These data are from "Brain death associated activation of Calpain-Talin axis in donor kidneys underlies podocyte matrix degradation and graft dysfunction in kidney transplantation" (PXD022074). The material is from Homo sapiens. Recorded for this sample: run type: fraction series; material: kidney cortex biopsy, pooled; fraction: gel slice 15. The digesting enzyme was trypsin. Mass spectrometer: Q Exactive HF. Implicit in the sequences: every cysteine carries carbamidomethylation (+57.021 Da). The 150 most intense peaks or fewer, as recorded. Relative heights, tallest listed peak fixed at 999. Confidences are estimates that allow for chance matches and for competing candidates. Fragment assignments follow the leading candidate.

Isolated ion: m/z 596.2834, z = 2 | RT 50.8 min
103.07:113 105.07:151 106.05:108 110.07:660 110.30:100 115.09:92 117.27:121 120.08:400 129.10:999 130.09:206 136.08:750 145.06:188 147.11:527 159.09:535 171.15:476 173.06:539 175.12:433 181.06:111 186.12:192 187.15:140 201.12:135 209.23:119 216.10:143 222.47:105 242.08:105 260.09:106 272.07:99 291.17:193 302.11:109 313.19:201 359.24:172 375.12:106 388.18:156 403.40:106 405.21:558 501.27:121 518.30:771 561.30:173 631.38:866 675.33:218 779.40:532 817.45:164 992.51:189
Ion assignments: [(147.11, "y1"), (291.17, "y3"), (405.21, "y4"), (518.30, "y5"), (631.38, "y6"), (817.45, "y7"), (173.06, "b2"), (260.09, "b3"), (375.12, "b4"), (129.10, "y1-H2O"), (130.09, "y1-NH3"), (388.18, "y4-NH3"), (501.27, "y5-NH3"), (242.08, "b3-H2O"), (145.06, "a2"), (302.11, "internal-DW"), (159.09, "imm(W)")]
Matches:
1. DGSDWILNGSK (0.99)
PTMs: none
Monoisotopic mass: 1190.5568 Da
Mass error: -3.8 ppm
Cleavages seen: 8 of 10
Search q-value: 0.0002
Protein: Long-chain specific acyl-CoA dehydrogenase, mitochondrial (ACADL, P28330)
Position in protein: 191-201
Stretches of unproven order: D1-G2, G9-S10